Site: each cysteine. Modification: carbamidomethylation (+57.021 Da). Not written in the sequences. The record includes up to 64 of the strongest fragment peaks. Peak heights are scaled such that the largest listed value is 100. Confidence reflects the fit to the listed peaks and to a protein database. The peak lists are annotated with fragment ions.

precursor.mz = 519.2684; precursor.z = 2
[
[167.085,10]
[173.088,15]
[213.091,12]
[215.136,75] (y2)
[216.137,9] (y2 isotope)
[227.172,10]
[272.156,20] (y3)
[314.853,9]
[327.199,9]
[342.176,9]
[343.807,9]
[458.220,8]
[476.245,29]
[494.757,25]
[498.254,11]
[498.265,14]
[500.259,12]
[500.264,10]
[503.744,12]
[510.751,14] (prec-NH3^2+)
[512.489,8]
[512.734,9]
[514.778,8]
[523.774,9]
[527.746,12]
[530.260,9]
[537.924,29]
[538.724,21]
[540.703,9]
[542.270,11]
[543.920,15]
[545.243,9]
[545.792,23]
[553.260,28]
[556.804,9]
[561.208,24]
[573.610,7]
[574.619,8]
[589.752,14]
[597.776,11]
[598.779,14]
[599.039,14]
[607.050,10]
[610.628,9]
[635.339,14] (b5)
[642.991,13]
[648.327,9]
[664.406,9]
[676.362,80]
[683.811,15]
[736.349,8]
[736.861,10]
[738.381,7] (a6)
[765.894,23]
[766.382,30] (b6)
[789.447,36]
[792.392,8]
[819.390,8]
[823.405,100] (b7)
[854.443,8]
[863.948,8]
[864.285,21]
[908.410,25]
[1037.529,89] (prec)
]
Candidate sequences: {"KLETYMGPV": 0.30}
Precursor neutral mass: 1036.522 Da

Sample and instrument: Sample: Cuniculiplasma divulgatum. Sample conditions: strain: S5 (JCM 30642T); material: cells; medium: modified DSMZ medium 88. The proteins had been digested by trypsin.